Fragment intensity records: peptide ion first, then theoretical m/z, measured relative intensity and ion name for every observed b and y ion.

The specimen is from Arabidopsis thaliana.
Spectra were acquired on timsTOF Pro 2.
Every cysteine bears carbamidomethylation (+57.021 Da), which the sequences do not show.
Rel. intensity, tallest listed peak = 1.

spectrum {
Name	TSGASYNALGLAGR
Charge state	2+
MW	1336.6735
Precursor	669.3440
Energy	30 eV
"mass/charge","norm. int.","annotation"
"232.140","1.000","y2"
"473.283","0.834","y5"
"567.241","0.371","b6"
"586.367","0.605","y6"
"657.404","0.410","y7"
"752.321","0.327","b8"
"771.447","0.415","y8"
"865.405","0.302","b9"
"934.510","0.156","y9"
"1021.543","0.683","y10"
"1092.580","0.093","y11"
"1149.601","0.063","y12"
"1163.569","0.517","b13"
}

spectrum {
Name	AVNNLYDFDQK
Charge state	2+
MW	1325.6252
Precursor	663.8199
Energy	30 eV
"mass/charge","norm. int.","annotation"
"390.198","1.000","y3"
"399.199","0.654","b4"
"652.294","0.955","y5"
"815.357","0.504","y6"
"928.441","0.654","y7"
"1042.484","0.662","y8"
"1052.468","0.406","b9"
"1156.527","0.195","y9"
}

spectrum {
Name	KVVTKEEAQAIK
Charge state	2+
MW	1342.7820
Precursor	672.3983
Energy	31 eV
"mass/charge","norm. int.","annotation"
"530.330","0.673","y5"
"659.372","0.545","y6"
"916.510","0.365","y8"
"1017.557","0.583","y9"
"1084.600","0.526","b10"
"1116.626","0.263","y10"
"1215.694","1.000","y11"
}

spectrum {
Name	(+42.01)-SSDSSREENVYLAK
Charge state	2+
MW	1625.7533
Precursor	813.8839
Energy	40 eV
"mass/charge","norm. int.","annotation"
"218.150","1.000","y2"
"494.297","0.660","y4"
"920.359","0.135","b8"
"1034.402","0.417","b9"
"1133.471","0.820","b10"
"1296.534","0.212","b11"
"1409.618","0.141","b12"
}

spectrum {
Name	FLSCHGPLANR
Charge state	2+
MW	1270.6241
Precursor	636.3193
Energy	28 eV
"mass/charge","norm. int.","annotation"
"570.336","0.402","y5"
"627.357","0.509","y6"
"645.281","0.342","b5"
"702.303","0.346","b6"
"764.416","1.000","y7"
"1011.479","0.423","y9"
}

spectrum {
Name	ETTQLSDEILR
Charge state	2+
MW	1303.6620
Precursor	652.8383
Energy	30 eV
"mass/charge","norm. int.","annotation"
"332.145","0.857","b3"
"530.330","0.752","y4"
"573.288","0.771","b5"
"732.389","1.000","y6"
"845.473","0.895","y7"
"973.531","0.438","y8"
"1074.579","1.000","y9"
}

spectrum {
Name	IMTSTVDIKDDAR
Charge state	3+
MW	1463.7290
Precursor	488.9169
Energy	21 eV
"mass/charge","norm. int.","annotation"
"246.156","0.469","y2"
"416.712","0.509","y7 2+"
"476.210","0.491","y4"
"516.770","0.548","y9 2+"
"560.286","0.557","y10 2+"
"604.305","0.548","y5"
"610.810","1.000","y11 2+"
"676.330","0.412","y12 2+"
"717.389","0.469","y6"
"748.355","0.377","b7"
"832.416","0.224","y7"
"931.484","0.241","y8"
"1032.532","0.382","y9"
}

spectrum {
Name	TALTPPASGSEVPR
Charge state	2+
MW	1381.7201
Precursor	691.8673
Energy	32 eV
"mass/charge","norm. int.","annotation"
"286.176","0.808","b3"
"371.240","0.400","y3"
"387.224","1.000","b4"
"484.277","0.858","b5"
"587.315","0.467","y5"
"644.336","0.642","y6"
"731.368","0.692","y7"
"802.405","0.450","y8"
"899.458","0.500","y9"
"996.511","0.967","y10"
"1097.559","0.725","y11"
}

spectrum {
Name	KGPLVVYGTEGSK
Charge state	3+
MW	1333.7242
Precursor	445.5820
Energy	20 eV
"mass/charge","norm. int.","annotation"
"291.166","0.308","y3"
"371.174","0.707","y7 2+"
"396.261","0.281","b4"
"420.209","0.304","y4"
"420.709","0.639","y8 2+"
"495.329","0.787","b5"
"521.257","0.331","y5"
"578.278","0.384","y6"
"594.397","0.445","b6"
"741.341","1.000","y7"
"757.461","0.262","b7"
"840.410","0.247","y8"
}

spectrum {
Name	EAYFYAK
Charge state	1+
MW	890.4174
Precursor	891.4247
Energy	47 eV
"mass/charge","norm. int.","annotation"
"364.150","0.816","b3"
"381.213","1.000","y3"
"511.219","0.956","b4"
"528.282","0.579","y4"
"674.282","0.833","b5"
"691.345","0.193","y5"
"745.319","0.790","b6"
"762.382","0.316","y6"
}

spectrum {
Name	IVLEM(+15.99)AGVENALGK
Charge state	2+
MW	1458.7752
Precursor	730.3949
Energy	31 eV
"mass/charge","norm. int.","annotation"
"455.286","0.680","b4"
"602.322","0.313","b5"
"631.341","0.360","y6"
"673.359","0.540","b6"
"730.380","0.207","b7"
"730.409","1.000","y7"
"787.431","0.300","y8"
"829.449","0.473","b8"
"858.468","0.660","y9"
"1005.503","0.347","y10"
"1134.546","0.060","y11"
"1247.630","0.380","y12"
"1313.677","0.327","b13"
}